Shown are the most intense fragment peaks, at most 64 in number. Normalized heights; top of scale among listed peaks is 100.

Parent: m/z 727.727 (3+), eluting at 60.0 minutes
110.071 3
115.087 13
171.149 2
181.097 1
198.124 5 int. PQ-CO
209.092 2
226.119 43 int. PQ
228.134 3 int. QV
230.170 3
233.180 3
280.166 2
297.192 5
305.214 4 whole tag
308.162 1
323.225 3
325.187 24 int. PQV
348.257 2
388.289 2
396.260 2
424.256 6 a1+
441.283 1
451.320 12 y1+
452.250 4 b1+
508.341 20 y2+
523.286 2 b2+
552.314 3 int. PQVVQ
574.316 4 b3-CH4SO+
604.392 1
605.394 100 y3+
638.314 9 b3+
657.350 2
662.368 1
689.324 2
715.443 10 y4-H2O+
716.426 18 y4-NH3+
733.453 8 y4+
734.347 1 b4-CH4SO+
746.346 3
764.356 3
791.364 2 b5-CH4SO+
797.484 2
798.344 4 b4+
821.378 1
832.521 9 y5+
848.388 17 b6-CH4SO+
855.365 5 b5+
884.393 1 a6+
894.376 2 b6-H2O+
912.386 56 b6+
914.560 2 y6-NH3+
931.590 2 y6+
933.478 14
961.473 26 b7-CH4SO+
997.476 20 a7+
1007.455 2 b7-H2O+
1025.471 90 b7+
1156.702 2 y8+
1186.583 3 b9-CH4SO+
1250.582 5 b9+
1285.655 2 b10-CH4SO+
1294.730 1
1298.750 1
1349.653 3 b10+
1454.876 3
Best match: (+304.21)-M(+15.99)ADC(+57.02)GGLPQVVQPGK(+304.21)
Reliability: 0.99
Could also be: none close
Formula: C81[13C]14H159N21[15N]4O28S2
Theoretical neutral mass: 2180.1579 Da
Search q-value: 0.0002

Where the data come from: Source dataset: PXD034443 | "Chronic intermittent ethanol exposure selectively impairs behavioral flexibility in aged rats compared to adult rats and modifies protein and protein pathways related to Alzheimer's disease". The sample material stems from Rattus norvegicus. Recorded for this sample: material: hippocampus; time: aged (70 weeks old at start); tmt mix: ethanol gavage and water gavage rats; fraction: 6. enzyme=trypsin. Instrument used: Q Exactive HF.